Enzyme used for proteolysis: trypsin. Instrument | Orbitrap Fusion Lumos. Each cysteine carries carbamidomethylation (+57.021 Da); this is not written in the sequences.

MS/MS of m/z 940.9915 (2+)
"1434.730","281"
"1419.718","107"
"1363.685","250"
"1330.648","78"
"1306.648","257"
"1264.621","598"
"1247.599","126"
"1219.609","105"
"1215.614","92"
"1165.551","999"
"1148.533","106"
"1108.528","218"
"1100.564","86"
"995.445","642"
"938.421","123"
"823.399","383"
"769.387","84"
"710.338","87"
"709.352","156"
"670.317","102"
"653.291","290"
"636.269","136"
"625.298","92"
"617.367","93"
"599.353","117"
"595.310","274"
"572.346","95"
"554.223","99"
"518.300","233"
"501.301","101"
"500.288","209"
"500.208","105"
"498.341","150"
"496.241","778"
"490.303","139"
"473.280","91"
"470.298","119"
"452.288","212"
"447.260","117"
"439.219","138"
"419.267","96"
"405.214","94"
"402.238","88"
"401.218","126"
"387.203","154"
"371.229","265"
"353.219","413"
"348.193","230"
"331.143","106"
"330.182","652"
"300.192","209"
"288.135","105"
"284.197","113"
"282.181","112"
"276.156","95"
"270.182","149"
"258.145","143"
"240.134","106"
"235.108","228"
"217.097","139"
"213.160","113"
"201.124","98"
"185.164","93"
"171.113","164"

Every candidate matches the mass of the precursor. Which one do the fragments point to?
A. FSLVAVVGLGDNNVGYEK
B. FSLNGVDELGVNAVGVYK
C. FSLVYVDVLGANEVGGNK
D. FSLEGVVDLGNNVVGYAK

A.

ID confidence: 99%
Fragment ions: y2 = 276.156, y3 = 439.219, y4 = 496.241, y5 = 595.310, y6 = 709.352, y7 = 823.399, y8 = 938.421, y9 = 995.445, y10 = 1108.528, y11 = 1165.551, y12 = 1264.621, y13 = 1363.685, y14 = 1434.730, b2 = 235.108, b3 = 348.193, b4 = 447.260, b5 = 518.300, b6 = 617.367, y2-H2O = 258.145, y11-NH3 = 1148.533, y12-NH3 = 1247.599, b2-H2O = 217.097, b3-H2O = 330.182, b5-H2O = 500.288, b6-H2O = 599.353, a4 = 419.267, a5 = 490.303, VA internal = 171.113, LV-CO internal = 185.164, SL internal = 201.124, LV internal = 213.160, VAV internal = 270.182, SLV-H2O internal = 282.181, LVA internal = 284.197, SLV internal = 300.192, SLVA internal = 371.229